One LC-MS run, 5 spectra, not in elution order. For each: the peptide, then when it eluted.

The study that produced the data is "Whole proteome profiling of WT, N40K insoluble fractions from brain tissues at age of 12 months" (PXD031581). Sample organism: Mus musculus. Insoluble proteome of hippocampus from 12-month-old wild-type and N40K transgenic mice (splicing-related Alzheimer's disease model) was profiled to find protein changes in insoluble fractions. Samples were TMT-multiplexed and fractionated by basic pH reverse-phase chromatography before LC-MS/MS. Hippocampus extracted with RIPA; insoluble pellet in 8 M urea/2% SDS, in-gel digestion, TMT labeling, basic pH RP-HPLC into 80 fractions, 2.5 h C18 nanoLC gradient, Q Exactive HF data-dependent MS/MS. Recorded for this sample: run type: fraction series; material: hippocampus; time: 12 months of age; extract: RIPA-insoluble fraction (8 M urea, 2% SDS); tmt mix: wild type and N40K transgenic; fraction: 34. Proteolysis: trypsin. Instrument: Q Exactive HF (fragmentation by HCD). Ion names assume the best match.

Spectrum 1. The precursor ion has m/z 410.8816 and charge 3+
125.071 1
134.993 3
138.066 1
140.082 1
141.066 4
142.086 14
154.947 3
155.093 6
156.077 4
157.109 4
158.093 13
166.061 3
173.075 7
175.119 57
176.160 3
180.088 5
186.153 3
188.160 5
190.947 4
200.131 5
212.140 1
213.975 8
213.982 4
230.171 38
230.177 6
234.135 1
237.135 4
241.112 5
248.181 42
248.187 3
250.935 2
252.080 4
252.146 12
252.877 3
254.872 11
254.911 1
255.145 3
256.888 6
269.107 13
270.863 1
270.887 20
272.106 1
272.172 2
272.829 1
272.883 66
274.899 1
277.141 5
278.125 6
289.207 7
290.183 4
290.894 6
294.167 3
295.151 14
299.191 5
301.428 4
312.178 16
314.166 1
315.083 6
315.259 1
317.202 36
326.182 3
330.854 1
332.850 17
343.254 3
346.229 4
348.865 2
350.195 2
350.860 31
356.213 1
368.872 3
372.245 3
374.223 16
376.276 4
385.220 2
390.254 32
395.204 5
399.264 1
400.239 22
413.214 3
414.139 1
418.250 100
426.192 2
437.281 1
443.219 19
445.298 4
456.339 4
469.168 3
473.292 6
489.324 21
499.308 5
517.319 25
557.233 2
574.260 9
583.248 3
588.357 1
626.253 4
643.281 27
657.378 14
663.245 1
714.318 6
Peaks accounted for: 175.119 is y1 +R, 312.178 is y2 +H, 443.219 is y3 +M, 574.260 is y4 +M, 643.281 is y5 +S[-18.0106], 714.318 is y6 +A, 317.202 is b1 +[+229.1629]-S, 418.250 is b2 +T, 517.319 is b3 +V, 588.357 is b4 +A, 657.378 is b5 +S[-18.0106], 157.109 is y1-H2O, 158.093 is y1-NH3, 294.167 is y2-H2O, 295.151 is y2-NH3, 426.192 is y3-NH3, 557.233 is y4-NH3, 626.253 is y5-NH3, 400.239 is b2-H2O, 499.308 is b3-H2O, 289.207 is a1, 390.254 is a2, 489.324 is a3, 141.066 is internal AS[-18.0106], 241.112 is internal MH-CO, 269.107 is internal MH, 272.106 is internal AS[-18.0106]M, 469.168 is internal S[-18.0106]MMH, 230.171 is cleaved tag
Suggested sequence: [+229.1629]-STVAS[-18.0106]MMHR
Confidence: 0.90
Other contenders: none
RT (min): 28.7

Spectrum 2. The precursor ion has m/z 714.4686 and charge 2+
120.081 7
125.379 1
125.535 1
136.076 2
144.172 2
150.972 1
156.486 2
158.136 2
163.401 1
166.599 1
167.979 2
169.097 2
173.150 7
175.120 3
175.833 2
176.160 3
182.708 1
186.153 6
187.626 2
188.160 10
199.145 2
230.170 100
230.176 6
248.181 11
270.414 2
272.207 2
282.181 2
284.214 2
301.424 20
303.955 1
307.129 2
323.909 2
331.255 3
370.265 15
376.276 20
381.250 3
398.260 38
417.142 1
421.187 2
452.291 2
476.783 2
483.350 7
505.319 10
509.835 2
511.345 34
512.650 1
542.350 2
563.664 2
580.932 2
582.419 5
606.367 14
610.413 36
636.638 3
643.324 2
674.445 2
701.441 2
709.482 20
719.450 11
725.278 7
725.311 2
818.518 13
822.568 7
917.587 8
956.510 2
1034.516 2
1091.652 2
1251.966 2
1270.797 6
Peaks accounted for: 376.276 is y1 +K[+229.1629], 505.319 is y2 +E, 606.367 is y3 +T, 719.450 is y4 +L, 818.518 is y5 +V, 917.587 is y6 +V, 398.260 is b2 +[+229.1629]-PA, 511.345 is b3 +L, 610.413 is b4 +V, 709.482 is b5 +V, 822.568 is b6 +L, 701.441 is y4-H2O, 542.350 is y8-H2O²⁺, 370.265 is a2, 483.350 is a3, 582.419 is a4, 199.145 is internal VV, 230.170 is cleaved tag
Suggested sequence: [+229.1629]-PALVVLTEK[+229.1629]
Confidence: 0.99
Other contenders: none
RT (min): 81.8

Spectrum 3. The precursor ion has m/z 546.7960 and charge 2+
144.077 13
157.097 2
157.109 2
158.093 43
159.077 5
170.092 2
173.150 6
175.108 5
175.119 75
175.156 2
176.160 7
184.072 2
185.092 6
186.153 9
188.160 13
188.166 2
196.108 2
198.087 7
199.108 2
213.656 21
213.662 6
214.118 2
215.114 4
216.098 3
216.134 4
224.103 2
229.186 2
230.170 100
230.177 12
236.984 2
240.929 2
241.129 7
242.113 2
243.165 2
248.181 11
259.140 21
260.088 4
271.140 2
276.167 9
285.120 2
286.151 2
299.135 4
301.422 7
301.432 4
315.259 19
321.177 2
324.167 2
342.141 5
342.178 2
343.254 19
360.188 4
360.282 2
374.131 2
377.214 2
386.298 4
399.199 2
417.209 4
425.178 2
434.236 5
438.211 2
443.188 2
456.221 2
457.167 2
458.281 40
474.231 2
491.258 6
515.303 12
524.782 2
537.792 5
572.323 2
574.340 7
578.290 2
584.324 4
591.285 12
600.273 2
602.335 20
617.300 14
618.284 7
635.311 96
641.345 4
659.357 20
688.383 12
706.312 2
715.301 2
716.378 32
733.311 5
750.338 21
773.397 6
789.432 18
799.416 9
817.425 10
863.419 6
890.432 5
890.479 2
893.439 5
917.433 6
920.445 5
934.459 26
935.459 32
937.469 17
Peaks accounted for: 175.119 is y1 +R, 276.167 is y2 +T, 377.214 is y3 +T, 434.236 is y4 +G, 491.258 is y5 +G, 578.290 is y6 +S, 635.311 is y7 +G, 750.338 is y8 +D, 343.254 is b1 +[+229.1629]-L, 458.281 is b2 +D, 515.303 is b3 +G, 602.335 is b4 +S, 659.357 is b5 +G, 716.378 is b6 +G, 817.425 is b7 +T, 157.109 is y1-H2O, 158.093 is y1-NH3, 259.140 is y2-NH3, 360.188 is y3-NH3, 417.209 is y4-NH3, 474.231 is y5-NH3, 617.300 is y7-H2O, 618.284 is y7-NH3, 733.311 is y8-NH3, 584.324 is b4-H2O, 641.345 is b5-H2O, 799.416 is b7-H2O, 315.259 is a1, 574.340 is a4, 688.383 is a6, 789.432 is a7, 537.792 is parent-H2O²⁺, 159.077 is internal GT, 198.087 is internal GGT-H2O, 216.098 is internal GGT, 260.088 is internal DGS, 230.170 is cleaved tag
Suggested sequence: [+229.1629]-LDGSGGTTR
Confidence: 0.99
Other contenders: none
RT (min): 18.1

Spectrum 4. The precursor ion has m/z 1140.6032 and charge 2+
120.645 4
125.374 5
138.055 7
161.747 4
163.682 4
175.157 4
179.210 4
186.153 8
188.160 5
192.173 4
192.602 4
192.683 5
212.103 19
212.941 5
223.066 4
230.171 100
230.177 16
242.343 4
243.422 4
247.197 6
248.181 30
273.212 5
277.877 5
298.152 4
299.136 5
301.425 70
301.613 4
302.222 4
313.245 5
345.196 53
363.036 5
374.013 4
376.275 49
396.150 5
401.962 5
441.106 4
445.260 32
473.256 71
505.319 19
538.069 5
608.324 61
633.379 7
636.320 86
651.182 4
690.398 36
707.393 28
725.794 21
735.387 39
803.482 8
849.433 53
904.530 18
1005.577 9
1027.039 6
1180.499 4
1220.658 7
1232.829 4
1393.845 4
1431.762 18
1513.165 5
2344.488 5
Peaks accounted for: 376.275 is y1 +K[+229.1629], 505.319 is y2 +E, 633.379 is y3 +Q, 690.398 is y4 +G, 803.482 is y5 +L, 904.530 is y6 +T, 1005.577 is y7 +T, 1220.658 is y9 +SQ, 1431.762 is y11 +PN, 345.196 is b1 +[+229.1629]-D, 473.256 is b2 +Q, 636.320 is b3 +Y, 735.387 is b4 +V, 849.433 is b5 +N, 445.260 is a2, 608.324 is a3, 707.393 is a4, 212.103 is internal NP, 299.136 is internal PNS, 230.171 is cleaved tag
Suggested sequence: [+229.1629]-DQYVNPNSQTTLGQEK[+229.1629]
Confidence: 0.99
Other contenders: none
RT (min): 39.7

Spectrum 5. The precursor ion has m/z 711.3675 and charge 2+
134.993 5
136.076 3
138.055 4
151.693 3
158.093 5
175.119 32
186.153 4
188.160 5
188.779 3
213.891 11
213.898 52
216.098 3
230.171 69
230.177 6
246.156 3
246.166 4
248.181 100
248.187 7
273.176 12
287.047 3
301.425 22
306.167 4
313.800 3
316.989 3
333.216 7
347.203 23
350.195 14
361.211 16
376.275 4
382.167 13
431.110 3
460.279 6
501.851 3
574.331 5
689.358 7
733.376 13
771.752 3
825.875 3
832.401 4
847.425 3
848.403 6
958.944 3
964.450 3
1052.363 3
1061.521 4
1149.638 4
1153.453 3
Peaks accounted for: 175.119 is y1 +R, 246.156 is y2 +A, 347.203 is y3 +T, 574.331 is y5 +IN, 689.358 is y6 +N[+0.9840], 1061.521 is y10, 361.211 is b1 +[+229.1629]-M, 460.279 is b2 +V, 733.376 is b5 +TGD, 848.403 is b6 +N[+0.9840], 158.093 is y1-NH3, 333.216 is a1, 230.171 is cleaved tag
Suggested sequence: [+229.1629]-MVTGDN[+0.9840]INTAR
Confidence: 0.95
Other contenders: none
RT (min): 31.9